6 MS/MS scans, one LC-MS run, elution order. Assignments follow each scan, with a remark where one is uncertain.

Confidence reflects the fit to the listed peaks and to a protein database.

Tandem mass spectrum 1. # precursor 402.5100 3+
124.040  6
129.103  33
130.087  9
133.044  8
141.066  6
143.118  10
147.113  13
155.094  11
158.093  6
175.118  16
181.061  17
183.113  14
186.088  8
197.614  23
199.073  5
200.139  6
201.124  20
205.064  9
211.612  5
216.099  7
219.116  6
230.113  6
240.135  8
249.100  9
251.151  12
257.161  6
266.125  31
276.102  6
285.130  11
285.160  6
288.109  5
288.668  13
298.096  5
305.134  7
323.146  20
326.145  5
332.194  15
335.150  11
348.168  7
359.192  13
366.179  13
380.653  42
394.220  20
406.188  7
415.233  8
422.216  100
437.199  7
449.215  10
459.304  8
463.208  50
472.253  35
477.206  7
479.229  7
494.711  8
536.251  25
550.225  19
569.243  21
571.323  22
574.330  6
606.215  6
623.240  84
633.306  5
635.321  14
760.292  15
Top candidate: SLGSTC(+57.02)HQC(+57.02)R
Assignment confidence: moderate
Also possible: SLGSTHC(+57.02)QC(+57.02)R (very weak)
These differ by one swap of neighbours.
Precursor neutral mass: 1204.508 Da
Interpreted peaks (top candidate): 175.118: y(1); 335.150: y(2); 463.208: y(3); 760.292: y(5); 380.653: y(5)^2; 201.124: b(2); 158.093: y(1)-NH3; 183.113: b(2)-H2O; 240.135: b(3)-H2O; 133.044: immonium C(cam)

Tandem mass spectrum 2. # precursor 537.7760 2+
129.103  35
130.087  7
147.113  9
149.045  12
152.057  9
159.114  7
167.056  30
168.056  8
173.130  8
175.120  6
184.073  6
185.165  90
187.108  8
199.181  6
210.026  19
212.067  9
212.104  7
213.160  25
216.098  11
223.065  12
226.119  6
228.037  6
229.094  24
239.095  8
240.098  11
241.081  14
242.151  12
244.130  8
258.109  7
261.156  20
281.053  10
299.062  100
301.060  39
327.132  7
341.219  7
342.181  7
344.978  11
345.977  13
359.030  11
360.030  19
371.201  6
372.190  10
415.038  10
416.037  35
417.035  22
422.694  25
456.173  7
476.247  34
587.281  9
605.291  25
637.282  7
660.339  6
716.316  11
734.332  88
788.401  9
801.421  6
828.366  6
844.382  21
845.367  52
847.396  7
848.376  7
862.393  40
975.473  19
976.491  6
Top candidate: VLQEESQNK
Assignment confidence: very strong
Modifications: none; Theoretical neutral mass: 1073.5353 Da; Share of listed intensity explained: 52%; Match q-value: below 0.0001; Organism: Homo sapiens; Precursor neutral mass: 1073.537 Da
Interpreted peaks: 147.113: y(1); 261.156: y(2); 476.247: y(4); 605.291: y(5); 734.332: y(6); 862.393: y(7); 975.473: y(8); 213.160: b(2); 341.219: b(3); 129.103: y(1)-H2O; 130.087: y(1)-NH3; 244.130: y(2)-NH3; 371.201: y(3)-H2O; 372.190: y(3)-NH3; 587.281: y(5)-H2O; 716.316: y(6)-H2O; 844.382: y(7)-H2O; 845.367: y(7)-NH3; 422.694: y(7)-H2O^2; 185.165: a(2); 216.098: internal-SQ; 240.098: internal-QE-H2O; 242.151: internal-LQ; 258.109: internal-QE

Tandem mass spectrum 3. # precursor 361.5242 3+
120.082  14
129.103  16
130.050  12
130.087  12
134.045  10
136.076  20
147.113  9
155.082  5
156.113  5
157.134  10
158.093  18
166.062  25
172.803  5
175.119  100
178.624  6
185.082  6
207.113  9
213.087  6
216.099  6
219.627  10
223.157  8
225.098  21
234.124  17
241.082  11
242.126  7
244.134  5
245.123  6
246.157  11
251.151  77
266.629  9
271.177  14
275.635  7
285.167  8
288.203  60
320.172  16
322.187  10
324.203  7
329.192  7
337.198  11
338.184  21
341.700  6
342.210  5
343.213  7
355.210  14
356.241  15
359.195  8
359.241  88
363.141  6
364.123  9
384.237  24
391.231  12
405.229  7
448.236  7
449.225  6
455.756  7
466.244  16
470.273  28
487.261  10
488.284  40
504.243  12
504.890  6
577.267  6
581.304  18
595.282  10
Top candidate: IHSQEEALR
Assignment confidence: very strong
Modifications: none; Theoretical neutral mass: 1081.5516 Da; Share of listed intensity explained: 53%; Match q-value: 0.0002; Organism: Homo sapiens; Precursor neutral mass: 1081.551 Da
Interpreted peaks: 175.119: y(1); 288.203: y(2); 359.241: y(3); 488.284: y(4); 251.151: b(2); 338.184: b(3); 466.244: b(4); 595.282: b(5); 158.093: y(1)-NH3; 271.177: y(2)-NH3; 342.210: y(3)-NH3; 470.273: y(4)-H2O; 320.172: b(3)-H2O; 448.236: b(4)-H2O; 223.157: a(2); 216.099: internal-SQ; 225.098: internal-HS

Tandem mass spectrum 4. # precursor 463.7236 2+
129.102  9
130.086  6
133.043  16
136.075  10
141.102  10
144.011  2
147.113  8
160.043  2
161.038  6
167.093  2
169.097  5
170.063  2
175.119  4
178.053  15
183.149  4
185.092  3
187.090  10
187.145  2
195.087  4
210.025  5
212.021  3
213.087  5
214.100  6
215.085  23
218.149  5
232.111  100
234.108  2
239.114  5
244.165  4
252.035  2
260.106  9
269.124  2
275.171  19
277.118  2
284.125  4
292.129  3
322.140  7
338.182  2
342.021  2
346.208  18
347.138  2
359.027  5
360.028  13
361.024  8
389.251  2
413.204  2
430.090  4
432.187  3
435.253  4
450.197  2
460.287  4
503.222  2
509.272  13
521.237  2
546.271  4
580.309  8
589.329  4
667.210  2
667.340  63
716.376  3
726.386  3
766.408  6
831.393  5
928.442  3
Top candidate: C(+57.02)VSAYAGAK
Assignment confidence: very strong
Modifications: carbamidomethylation on C1; Theoretical neutral mass: 925.4328 Da; Share of listed intensity explained: 58%; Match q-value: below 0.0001; Organism: Homo sapiens; Precursor neutral mass: 925.433 Da
Interpreted peaks: 147.113: y(1); 218.149: y(2); 275.171: y(3); 346.208: y(4); 509.272: y(5); 580.309: y(6); 667.340: y(7); 766.408: y(8); 260.106: b(2); 347.138: b(3); 129.102: y(1)-H2O; 130.086: y(1)-NH3; 133.043: a(1); 232.111: a(2); 292.129: internal-YAG; 322.140: internal-SAY; 136.075: immonium Y

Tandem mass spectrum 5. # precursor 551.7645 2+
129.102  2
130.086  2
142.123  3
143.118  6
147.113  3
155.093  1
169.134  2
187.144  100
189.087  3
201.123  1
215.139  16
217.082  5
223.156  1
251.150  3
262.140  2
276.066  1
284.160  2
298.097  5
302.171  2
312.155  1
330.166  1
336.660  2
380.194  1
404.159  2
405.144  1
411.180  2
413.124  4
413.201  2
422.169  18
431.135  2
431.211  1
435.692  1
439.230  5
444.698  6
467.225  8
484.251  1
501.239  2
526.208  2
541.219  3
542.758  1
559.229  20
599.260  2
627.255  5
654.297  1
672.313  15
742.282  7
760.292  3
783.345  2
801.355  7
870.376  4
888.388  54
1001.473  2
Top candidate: FYKIEC(+57.02)DK
Assignment confidence: strong
Modifications: carbamidomethylation on C6; Theoretical neutral mass: 1101.5165 Da; Share of listed intensity explained: 10%; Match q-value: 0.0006; Organism: Homo sapiens; Precursor neutral mass: 1101.514 Da
Interpreted peaks: 147.113: y(1); 262.140: y(2); 422.169: y(3); 439.230: b(3); 129.102: y(1)-H2O; 130.086: y(1)-NH3; 404.159: y(3)-H2O; 405.144: y(3)-NH3; 542.758: precursor-H2O^2

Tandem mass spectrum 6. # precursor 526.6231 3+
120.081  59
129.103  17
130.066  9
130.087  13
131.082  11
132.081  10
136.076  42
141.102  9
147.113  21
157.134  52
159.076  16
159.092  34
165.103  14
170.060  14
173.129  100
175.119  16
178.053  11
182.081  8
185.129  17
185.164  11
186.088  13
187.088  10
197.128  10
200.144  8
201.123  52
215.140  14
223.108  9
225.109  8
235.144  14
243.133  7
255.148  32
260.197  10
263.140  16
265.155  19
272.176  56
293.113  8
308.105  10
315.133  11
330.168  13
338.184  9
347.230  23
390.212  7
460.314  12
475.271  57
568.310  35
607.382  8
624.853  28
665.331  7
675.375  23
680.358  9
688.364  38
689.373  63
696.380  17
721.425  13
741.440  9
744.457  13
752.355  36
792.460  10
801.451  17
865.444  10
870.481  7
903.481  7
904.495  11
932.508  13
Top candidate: SLELWPRPQQAPR
Assignment confidence: very strong
Modifications: none; Theoretical neutral mass: 1576.8474 Da; Share of listed intensity explained: 37%; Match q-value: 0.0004; Organism: Homo sapiens; Precursor neutral mass: 1576.847 Da
Interpreted peaks: 175.119: y(1); 696.380: y(6); 475.271: y(8)^2; 568.310: y(9)^2; 624.853: y(10)^2; 689.373: y(11)^2; 201.123: b(2); 330.168: b(3); 255.148: y(2)-NH3; 932.508: y(8)-NH3; 173.129: a(2); 215.140: internal-LE-CO; 243.133: internal-LE; 159.092: immonium W
Further peaks fit a co-eluting peptide: AIANEC(+57.02)QANFISIK/3 at m/z 526.94, with 147.113: y(1); 185.129: b(2); 260.197: y(2); 347.230: y(3); 460.314: y(4); 607.382: y(5); 721.425: y(6); 792.460: y(7)

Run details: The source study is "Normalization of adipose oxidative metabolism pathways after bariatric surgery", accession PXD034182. Biological source: Homo sapiens. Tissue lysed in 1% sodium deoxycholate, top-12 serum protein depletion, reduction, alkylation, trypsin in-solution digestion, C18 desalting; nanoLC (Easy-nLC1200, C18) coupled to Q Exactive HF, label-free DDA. Recorded for this sample: material: subcutaneous abdominal adipose tissue; clinical group: morbid obesity; time: baseline (at surgery). The digesting enzyme was trypsin. Mass spectrometer: Q Exactive HF. Fragmentation method: HCD.